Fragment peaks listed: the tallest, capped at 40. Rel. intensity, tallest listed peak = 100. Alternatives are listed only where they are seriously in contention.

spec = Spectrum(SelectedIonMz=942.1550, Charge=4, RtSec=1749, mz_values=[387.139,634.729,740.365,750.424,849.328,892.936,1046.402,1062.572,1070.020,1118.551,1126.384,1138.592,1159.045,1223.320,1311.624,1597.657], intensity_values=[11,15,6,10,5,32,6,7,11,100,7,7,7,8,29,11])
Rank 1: RHS[+79.9663]SVSDS[+79.9663]QPC[+57.0215]EPPSVGTEYSQGASPQPQHQLK (unlikely); alternatively RHSS[+79.9663]VSDS[+79.9663]QPC[+57.0215]EPPSVGTEYSQGASPQPQHQLK (unlikely); alternatively RHSSVS[+79.9663]DS[+79.9663]QPC[+57.0215]EPPSVGTEYSQGASPQPQHQLK (unlikely); alternatively RHS[+79.9663]SVS[+79.9663]DSQPC[+57.0215]EPPSVGTEYSQGASPQPQHQLK (unlikely)
Localization is not certain.
Peak assignments (first sequence):
750.424  y6
849.328  b7
1046.402  b9-H3PO4
1062.572  y9
1070.020  y20++
1118.551  y21++
1126.384  b9-H2O
1311.624  y24++

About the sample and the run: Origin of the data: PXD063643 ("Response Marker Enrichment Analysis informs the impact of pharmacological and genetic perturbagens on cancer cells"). Organism of origin: Homo sapiens. This study builds and validates an enrichment method, Response Marker Enrichment Analysis, for inferring the effects of drugs on cancer cells from proteomics data. In this phosphoproteomics set, three acute myeloid leukaemia cell lines (P31/FUJ, MV4-11, HL-60) were treated with cytarabine for 2, 6 or 24 hours or left as controls, in triplicate, to build compound activity marker signatures. Sample conditions: strain: HL-60; material: acute myeloid leukaemia cell line cells; health: acute myeloid leukaemia; treatment: cytarabine; dose: 2 µM; time: 2 h; extract: phosphopeptide enrichment (TiO2). Enzyme used for proteolysis: trypsin. Instrument of acquisition: Q Exactive.